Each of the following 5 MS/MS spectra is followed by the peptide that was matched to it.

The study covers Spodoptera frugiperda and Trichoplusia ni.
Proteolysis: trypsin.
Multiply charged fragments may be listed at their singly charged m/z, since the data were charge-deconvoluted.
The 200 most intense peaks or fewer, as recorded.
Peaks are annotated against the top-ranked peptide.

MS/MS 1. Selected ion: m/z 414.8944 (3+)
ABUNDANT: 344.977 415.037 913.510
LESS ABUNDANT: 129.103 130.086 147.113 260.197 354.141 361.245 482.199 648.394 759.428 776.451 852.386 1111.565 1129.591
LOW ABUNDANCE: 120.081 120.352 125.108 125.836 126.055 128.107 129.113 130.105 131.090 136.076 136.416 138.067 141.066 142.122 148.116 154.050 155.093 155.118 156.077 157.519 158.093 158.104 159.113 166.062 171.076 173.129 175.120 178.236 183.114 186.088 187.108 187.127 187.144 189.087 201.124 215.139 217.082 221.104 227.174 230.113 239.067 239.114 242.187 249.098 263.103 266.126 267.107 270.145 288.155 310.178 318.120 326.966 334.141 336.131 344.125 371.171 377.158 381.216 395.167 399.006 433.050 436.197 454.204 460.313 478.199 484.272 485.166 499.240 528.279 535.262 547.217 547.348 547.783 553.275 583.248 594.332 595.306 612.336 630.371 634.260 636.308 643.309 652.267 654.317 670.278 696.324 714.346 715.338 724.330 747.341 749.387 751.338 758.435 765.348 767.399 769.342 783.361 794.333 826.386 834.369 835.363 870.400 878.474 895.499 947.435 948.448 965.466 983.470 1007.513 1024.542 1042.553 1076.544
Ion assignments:
147.113	y1
260.197	y2
361.245	y3
460.313	y4
547.348	y5
648.394	y6
776.451	y7
913.510	y8
1042.553	y9
1129.591	y10
201.124	b2
783.361	b7
129.103	y1-H2O
130.086	y1-NH3
242.187	y2-H2O
758.435	y7-H2O
759.428	y7-NH3
895.499	y8-H2O
1024.542	y9-H2O
1111.565	y10-H2O
183.114	b2-H2O
765.348	b7-H2O
965.466	b9-H2O
173.129	a2
159.113	int SV-CO
171.076	int TS-H2O
187.108	int SV
187.144	int TL-CO
189.087	int TS
215.139	int TL
217.082	int SE
230.113	int QT
239.114	int EH-CO
249.098	int EH-H2O
266.126	int HQ
267.107	int EH
270.145	int TSV-H2O
288.155	int TSV
336.131	int SEH-H2O
354.141	int SEH
377.158	int EHQ-H2O
395.167	int EHQ
454.204	int HQTS
482.199	int SEHQ
130.105	y1-H2O isotope
131.090	y1-NH3 isotope
148.116	y1 isotope
Candidates:
1) LSEHQTSVTLK [very high]
From protein: Maternal protein tudor-like isoform X1 (LOC113498000, A0A7E5VZE7) | Protein positions: 1232-1242

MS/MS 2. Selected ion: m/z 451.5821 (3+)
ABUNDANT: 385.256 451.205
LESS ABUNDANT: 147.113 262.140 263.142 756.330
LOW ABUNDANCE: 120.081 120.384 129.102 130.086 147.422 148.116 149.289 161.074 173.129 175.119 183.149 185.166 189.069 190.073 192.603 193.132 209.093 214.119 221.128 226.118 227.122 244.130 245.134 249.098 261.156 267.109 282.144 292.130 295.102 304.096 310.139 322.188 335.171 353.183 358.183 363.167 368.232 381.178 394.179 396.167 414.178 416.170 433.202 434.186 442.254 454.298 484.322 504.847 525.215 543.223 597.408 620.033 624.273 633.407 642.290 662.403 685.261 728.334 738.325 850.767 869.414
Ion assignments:
175.119	y1
385.256	y3
193.132	y3++
484.322	y4
597.408	y5
267.109	b2
414.178	b3
543.223	b4
642.290	b5
756.330	b6
869.414	b7
368.232	y3-NH3
249.098	b2-H2O
396.167	b3-H2O
525.215	b4-H2O
624.273	b5-H2O
738.325	b6-H2O
728.334	a6
214.119	int VN
120.081	F immonium
Candidates:
1) EHFEVNIVPIR [very high]
From protein: Protein KIAA0100 (LOC113508804, A0A7E5X3C0) | Protein positions: 2007-2017

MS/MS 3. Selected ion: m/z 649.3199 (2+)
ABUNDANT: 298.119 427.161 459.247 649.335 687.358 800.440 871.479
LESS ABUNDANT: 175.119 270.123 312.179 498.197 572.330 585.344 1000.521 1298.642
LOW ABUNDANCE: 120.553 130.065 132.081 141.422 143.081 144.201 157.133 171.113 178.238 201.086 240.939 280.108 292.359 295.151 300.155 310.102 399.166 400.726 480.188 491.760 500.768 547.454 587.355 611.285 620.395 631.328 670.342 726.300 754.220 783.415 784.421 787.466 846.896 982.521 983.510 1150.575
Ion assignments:
175.119	y1
312.179	y2
459.247	y3
572.330	y4
687.358	y5
800.440	y6
400.726	y6++
871.479	y7
1000.521	y8
500.768	y8++
298.119	b2
427.161	b3
498.197	b4
611.285	b5
295.151	y2-NH3
783.415	y6-NH3
982.521	y8-H2O
491.760	y8-H2O++
280.108	b2-H2O
480.188	b4-H2O
270.123	a2
399.166	a3
201.086	int EA
300.155	int ALD
Candidates:
1) (pyro)-QWEALDIFHR [very high]

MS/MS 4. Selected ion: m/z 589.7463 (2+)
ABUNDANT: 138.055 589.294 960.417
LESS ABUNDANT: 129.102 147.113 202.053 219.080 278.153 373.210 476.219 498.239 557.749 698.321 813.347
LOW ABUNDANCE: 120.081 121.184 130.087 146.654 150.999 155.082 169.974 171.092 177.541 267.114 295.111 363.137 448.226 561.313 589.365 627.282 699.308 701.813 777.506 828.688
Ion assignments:
147.113	y1
278.153	y2
498.239	y4
627.282	y5
698.321	y6
813.347	y7
960.417	y8
219.080	b2
129.102	y1-H2O
130.087	y1-NH3
155.082	b2-CH4SO
557.749	p-CH4SO++
295.111	int M(ox)F
120.081	F immonium
Candidates:
1) AM(ox)FDAEGYMK [very high]
From protein: 4-coumarate--CoA ligase 1-like (LOC113504705, A0A7E5WQ82) | Protein positions: 407-416

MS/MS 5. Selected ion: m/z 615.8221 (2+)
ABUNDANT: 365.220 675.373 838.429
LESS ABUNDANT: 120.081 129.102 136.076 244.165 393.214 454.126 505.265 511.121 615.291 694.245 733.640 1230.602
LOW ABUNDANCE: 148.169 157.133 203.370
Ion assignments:
505.265	y4
675.373	y6
838.429	y7
393.214	b4
129.102	y1-H2O
365.220	a4
136.076	Y immonium
Candidates:
1) (pyro)-QPALYGITQEK [high]
From protein: U5 small nuclear ribonucleoprotein 200 kDa helicase (LOC113505650, A0A7E5WTU0) | Protein positions: 935-945